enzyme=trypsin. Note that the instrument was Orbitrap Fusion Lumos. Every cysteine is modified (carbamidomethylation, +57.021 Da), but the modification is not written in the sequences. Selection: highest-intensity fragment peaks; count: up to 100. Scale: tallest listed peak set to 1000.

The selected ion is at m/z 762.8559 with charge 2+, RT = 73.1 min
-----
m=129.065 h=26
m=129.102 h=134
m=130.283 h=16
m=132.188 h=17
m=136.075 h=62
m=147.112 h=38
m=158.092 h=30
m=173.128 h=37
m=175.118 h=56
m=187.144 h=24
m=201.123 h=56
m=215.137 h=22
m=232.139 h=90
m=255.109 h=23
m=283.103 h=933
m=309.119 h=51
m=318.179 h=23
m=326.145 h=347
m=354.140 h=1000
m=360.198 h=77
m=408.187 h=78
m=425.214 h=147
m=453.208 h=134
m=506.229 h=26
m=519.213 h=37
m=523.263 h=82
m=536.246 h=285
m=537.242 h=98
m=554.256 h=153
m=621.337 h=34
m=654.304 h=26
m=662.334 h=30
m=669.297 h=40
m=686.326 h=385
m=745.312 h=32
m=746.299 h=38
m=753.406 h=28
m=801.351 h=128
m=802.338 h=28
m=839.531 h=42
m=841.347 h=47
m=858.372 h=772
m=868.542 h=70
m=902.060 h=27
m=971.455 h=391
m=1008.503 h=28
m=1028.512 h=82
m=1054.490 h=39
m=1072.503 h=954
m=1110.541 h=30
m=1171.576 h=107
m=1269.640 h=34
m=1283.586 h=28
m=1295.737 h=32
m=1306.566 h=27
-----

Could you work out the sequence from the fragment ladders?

Taking the precursor at m/z 762.8559 with its charge of 2+, we get a neutral mass of 1523.697 Da.

Start at 19.018 (water plus a proton) and follow the y series from the C-terminus:
y1 175.118: +156.100 = R
y2 232.139: +57.021 = G
y3 360.198: +128.059 = Q
y4 523.263: +163.065 = Y
y5 686.326: +163.063 = Y
y6 801.351: +115.025 = D
y7 858.372: +57.021 = G
y8 971.455: +113.083 = L/I
y9 1072.503: +101.048 = T
y10 1171.576: +99.073 = V
Subtracting the last y ion from MH+: 353.13 = an unassigned stretch

b ions in order from the N-terminus, measured from a proton (1.007):
b 283.103: +282.096 = an unassigned stretch
b 354.140: +71.037 = A
b 453.208: +99.068 = V
b 554.256: +101.048 = T

That gives <gap 282.096>AVTLGDYYQGR; these steps do not settle the rest. L is written for L/I.

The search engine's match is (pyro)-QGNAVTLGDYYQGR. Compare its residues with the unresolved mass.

282.096 Da is (pyro)-QGN, whose residues add up to 282.096.
Total: 1523.700 Da calculated, 1523.697 Da from the precursor.

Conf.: 99%
Matched peaks: 175.118 [y1] | 232.139 [y2] | 360.198 [y3] | 523.263 [y4] | 686.326 [y5] | 801.351 [y6] | 858.372 [y7] | 971.455 [y8] | 1072.503 [y9] | 1171.576 [y10] | 283.103 [b3] | 354.140 [b4] | 453.208 [b5] | 554.256 [b6] | 158.092 [y1-NH3] | 669.297 [y5-NH3] | 841.347 [y7-NH3] | 1054.490 [y9-H2O] | 536.246 [b6-H2O] | 255.109 [a3] | 326.145 [a4] | 425.214 [a5] | 173.128 [int VT-CO] | 187.144 [int TL-CO] | 201.123 [int VT] | 215.137 [int TL] | 136.075 [imm(Y)]